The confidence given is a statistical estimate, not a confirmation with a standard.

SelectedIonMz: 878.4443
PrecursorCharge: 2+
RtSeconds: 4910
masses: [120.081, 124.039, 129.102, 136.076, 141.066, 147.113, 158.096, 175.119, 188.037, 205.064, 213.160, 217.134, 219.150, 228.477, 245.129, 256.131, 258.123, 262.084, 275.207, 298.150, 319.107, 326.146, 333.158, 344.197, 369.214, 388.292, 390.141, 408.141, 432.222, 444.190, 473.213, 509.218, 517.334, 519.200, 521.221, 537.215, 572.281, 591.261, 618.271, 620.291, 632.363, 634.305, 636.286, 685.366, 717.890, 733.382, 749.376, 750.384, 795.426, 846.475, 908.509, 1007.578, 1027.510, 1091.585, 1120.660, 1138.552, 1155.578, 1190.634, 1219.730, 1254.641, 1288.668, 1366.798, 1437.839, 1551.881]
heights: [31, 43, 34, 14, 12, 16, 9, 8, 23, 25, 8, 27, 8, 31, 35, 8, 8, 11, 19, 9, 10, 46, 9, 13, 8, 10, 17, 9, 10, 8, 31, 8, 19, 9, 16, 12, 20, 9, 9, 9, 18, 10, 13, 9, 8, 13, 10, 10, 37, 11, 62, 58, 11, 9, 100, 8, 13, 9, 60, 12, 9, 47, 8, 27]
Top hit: WAPFVQENLLM(ox)YTK [90%]
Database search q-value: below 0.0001
Species: Homo sapiens
Measured neutral mass: 1754.874 Da
Residues whose order the peaks leave open: W1-A2, P3-F4, E7-T13
Ion assignments:
120.081  imm F
129.102  y1-H2O
136.076  imm Y
147.113  y1
258.123  b2
1027.510  y8
1138.552  y9-NH3
1155.578  y9
1190.634  y10-CH4SO
1254.641  y10
Apparently also in the isolation window: GM(ox)GGAFVLVLYDEIKK, 2+, precursor 878.47. Ions: b2 205.064, b3 262.084, y2 275.207, b4 319.107, y3 388.292, y4 517.334, b6 537.215, y5 632.363, y6 795.426, y7 908.509, y8 1007.578, y9 1120.660, y10 1219.730, y11 1366.798, y12 1437.839, y14 1551.881

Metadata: Species sampled: Homo sapiens. Pull-down of endogenously NeonGreen-tagged DNA polymerase theta (Polθ) from nuclear extracts of HEK-293T knock-in cells to identify its binding partners, compared with the same beads incubated in extracts of untagged parental HEK cells. The study addresses how Polθ repairs DNA double-strand breaks in mitosis and interacts with homologous recombination proteins; three independent experiments were analysed. Sample details: strain: HEK-293T; material: nuclear extract; extract: mNeonGreen-Trap immunoprecipitation. Proteolytic enzyme: trypsin. MS instrument: Orbitrap Exploris 480 | fragmentation: HCD.